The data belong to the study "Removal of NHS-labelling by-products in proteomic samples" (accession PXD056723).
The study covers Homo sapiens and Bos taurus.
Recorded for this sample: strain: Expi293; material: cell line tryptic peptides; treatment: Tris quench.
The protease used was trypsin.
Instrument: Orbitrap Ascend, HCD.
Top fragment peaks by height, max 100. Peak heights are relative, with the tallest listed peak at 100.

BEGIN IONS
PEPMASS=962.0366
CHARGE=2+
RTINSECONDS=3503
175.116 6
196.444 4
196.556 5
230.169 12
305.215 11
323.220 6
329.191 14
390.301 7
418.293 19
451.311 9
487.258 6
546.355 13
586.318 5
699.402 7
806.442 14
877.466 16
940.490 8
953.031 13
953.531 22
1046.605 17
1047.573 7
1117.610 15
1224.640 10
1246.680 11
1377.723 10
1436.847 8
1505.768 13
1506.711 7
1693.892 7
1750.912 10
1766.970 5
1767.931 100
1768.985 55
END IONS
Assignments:
175.116: y1 +R
329.191: y3 +PG
487.258: y5 +GT
586.318: y6 +V
699.402: y7 +I
1046.605: y10 +PHI
1246.680: y12 +EA
1377.723: y13 +M
1505.768: y14 +Q
418.293: b1 +(tmtpro)-L
546.355: b2 +Q
806.442: b4 +ME
877.466: b5 +A
1224.640: b8 +PHI
1436.847: b10 +IV
390.301: a1
953.031: precursor-H2O 2+
953.531: precursor-NH3 2+
305.215: whole tag
Top hit: (tmtpro)-LQMEAPHIIVGTPGR [99%]
Mods: a TMTpro tag on the N-terminus
Molecular formula: C79[13C]7H144N22[15N]2O23S
Calculated mass: 1922.0732 Da
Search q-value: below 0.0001
Neutral mass: 1922.059 Da
Residues the ladder does not order: P6-I8, G11-T12, P13-G14